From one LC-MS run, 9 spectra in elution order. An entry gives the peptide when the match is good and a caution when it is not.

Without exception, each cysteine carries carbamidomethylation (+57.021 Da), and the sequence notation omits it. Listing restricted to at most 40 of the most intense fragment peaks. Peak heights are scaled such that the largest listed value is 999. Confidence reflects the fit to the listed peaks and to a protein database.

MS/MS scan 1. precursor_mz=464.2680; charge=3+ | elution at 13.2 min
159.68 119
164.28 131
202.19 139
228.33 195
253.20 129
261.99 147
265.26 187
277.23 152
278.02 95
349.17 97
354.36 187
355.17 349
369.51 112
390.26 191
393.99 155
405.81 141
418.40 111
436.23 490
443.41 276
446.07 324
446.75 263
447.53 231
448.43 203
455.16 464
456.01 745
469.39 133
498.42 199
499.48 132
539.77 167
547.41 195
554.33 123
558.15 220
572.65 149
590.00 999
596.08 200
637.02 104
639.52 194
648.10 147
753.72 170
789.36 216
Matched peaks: 349.17 = y3, 554.33 = y11^2+, 590.00 = y12^2+, 639.52 = y13^2+, 498.42 = b5, 572.65 = b12^2+
Proposed sequence: IVAITGSNGKTTTK
Est. probability: 0.85
Other contenders: none in contention

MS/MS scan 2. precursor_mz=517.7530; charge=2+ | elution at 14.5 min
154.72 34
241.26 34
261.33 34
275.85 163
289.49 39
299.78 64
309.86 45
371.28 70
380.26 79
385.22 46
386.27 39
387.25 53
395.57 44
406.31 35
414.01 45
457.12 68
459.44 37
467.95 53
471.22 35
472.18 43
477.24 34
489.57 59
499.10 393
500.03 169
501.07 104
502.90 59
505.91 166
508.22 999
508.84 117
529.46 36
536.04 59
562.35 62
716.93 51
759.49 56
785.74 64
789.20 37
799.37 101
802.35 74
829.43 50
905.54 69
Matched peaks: -
Proposed sequence: none found

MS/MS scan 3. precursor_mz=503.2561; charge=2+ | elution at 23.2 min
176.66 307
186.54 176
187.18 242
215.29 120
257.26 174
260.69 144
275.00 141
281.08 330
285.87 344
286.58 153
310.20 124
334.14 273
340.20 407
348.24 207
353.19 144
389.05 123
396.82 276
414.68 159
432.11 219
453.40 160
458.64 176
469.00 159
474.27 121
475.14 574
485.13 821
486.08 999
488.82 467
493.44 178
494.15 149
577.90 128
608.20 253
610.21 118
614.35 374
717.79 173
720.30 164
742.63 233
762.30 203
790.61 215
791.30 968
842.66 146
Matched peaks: -
Proposed sequence: none found

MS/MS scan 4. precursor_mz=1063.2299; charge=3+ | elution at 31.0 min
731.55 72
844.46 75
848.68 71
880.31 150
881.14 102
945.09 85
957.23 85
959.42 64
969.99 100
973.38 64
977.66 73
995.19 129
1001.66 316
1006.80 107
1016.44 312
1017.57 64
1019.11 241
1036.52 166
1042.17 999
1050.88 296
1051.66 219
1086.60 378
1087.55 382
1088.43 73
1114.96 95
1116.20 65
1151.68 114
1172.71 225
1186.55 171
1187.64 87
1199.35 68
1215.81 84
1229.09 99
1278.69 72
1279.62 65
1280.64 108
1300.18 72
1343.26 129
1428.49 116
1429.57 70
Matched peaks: -
Proposed sequence: no reliable match

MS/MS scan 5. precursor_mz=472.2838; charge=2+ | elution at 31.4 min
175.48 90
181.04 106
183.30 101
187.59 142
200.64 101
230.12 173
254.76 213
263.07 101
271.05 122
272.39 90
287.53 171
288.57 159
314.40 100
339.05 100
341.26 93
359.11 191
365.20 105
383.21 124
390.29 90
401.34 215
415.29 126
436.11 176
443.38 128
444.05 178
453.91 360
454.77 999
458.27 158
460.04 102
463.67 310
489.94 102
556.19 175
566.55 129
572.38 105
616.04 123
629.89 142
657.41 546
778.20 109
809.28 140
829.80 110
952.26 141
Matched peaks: -
Proposed sequence: no confident match

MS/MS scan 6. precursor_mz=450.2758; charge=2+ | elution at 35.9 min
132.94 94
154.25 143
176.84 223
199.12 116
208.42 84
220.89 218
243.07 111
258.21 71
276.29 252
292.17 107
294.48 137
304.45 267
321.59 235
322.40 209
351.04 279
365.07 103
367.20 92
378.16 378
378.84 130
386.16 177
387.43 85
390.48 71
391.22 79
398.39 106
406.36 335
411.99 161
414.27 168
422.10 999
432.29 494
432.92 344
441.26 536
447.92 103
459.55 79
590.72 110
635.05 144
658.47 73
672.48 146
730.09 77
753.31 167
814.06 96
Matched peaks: -
Proposed sequence: unassigned

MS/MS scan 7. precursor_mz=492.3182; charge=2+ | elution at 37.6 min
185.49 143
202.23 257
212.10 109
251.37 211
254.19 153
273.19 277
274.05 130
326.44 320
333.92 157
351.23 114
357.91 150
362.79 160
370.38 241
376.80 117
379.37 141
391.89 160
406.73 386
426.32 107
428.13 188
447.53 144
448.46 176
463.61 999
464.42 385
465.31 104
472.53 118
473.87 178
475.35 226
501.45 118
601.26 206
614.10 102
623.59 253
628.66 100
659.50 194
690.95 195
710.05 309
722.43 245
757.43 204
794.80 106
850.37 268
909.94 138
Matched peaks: -
Proposed sequence: no reliable match

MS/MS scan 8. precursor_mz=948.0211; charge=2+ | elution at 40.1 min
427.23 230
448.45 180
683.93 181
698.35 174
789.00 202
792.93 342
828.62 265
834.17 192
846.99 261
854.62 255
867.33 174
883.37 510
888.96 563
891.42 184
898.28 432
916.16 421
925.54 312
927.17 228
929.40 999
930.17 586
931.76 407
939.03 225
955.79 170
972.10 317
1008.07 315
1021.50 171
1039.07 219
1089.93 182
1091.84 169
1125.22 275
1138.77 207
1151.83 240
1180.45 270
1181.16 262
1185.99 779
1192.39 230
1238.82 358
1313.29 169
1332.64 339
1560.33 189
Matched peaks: -
Proposed sequence: unknown

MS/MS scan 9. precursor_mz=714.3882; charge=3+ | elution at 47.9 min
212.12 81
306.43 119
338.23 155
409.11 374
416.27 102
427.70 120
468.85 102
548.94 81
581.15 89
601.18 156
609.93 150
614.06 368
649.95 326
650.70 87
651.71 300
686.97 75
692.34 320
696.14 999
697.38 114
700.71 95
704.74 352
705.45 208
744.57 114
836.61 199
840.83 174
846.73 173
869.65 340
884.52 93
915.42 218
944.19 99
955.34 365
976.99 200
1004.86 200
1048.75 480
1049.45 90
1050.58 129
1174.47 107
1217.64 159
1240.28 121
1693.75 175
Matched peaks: -
Proposed sequence: none found

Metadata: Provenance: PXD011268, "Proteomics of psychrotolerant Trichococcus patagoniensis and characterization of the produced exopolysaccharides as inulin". The sample derives from Trichococcus patagoniensis. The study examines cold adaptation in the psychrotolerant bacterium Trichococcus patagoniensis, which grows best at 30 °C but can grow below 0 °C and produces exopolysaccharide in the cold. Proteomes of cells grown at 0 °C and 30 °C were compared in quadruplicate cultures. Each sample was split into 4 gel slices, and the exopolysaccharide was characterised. Sample details: strain: DSM 18806T; material: cells; treatment: growth at 30 °C; extract: French press lysate, in-gel tryptic digest; fraction: gel slice b. Peptides were produced with trypsin as the protease. For these measurements the instrument was LTQ Orbitrap and fragmentation was done by CID. Fragment m/z values are accurate only to about 0.5.